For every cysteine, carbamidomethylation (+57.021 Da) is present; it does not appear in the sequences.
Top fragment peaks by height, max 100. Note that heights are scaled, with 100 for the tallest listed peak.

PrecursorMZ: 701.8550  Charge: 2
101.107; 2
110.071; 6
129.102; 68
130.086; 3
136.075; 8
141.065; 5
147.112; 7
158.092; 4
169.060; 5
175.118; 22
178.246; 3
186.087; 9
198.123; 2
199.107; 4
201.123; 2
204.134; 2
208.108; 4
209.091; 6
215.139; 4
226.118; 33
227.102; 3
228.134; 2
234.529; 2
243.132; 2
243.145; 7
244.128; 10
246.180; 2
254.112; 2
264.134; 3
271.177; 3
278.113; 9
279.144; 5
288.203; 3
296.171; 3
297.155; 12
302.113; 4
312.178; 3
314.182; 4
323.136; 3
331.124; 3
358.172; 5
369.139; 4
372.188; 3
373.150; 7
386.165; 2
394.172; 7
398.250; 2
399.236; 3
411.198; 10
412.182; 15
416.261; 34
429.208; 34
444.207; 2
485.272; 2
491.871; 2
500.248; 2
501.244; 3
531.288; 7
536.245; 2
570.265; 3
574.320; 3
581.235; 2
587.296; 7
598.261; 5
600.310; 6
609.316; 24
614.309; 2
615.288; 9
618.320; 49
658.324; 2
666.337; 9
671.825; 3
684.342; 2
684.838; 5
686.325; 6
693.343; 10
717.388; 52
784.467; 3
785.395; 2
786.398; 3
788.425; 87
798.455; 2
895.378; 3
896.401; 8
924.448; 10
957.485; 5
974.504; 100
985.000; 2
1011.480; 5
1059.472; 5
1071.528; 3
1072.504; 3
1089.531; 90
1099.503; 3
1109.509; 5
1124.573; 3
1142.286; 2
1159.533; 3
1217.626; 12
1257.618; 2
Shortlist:
- ANKDWAVSDQIR: firm
Mods: none
Calculated monoisotopic mass: 1401.7001 Da
Precursor error: -3.3 ppm
Explained intensity: 70%
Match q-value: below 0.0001
Protein: Cysteine--tRNA ligase (cysS, A0A2D3LIE1)
Protein's organism: Prevotella intermedia
Order not fixed by the main ion series: none
Matched peaks: y1 at 175.118, y2 at 288.203, y3 at 416.261, y4 at 531.288, y5 at 618.320, y6 at 717.388, y7 at 788.425, y8 at 974.504, y9 at 1089.531, y10 at 1217.626, y10^2 at 609.316, y11^2 at 666.337, b2 at 186.087, b3 at 314.182, b4 at 429.208, b5 at 615.288, b6 at 686.325, b7 at 785.395, y2-NH3 at 271.177, y3-H2O at 398.250, y3-NH3 at 399.236, y5-H2O at 600.310, y8-NH3 at 957.485, y9-H2O at 1071.528, y9-NH3 at 1072.504, b2-NH3 at 169.060, b3-H2O at 296.171, b3-NH3 at 297.155, b4-H2O at 411.198, b4-NH3 at 412.182, b5-NH3 at 598.261, a2 at 158.092, a5 at 587.296, precursor-NH3^2 at 693.343, NK internal at 243.145, KD internal at 244.128, DW internal at 302.113, SDQ internal at 331.124, NKD internal at 358.172, DWA internal at 373.150, SDQI internal at 444.207, KDWA internal at 501.244, immonium K at 101.107

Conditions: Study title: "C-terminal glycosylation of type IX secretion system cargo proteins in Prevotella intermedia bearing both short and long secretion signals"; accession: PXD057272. The biological material was derived from Prevotella intermedia ATCC 25611 = DSM 20706. Protease: trypsin. Measurements were performed with Orbitrap Fusion Lumos as the instrument.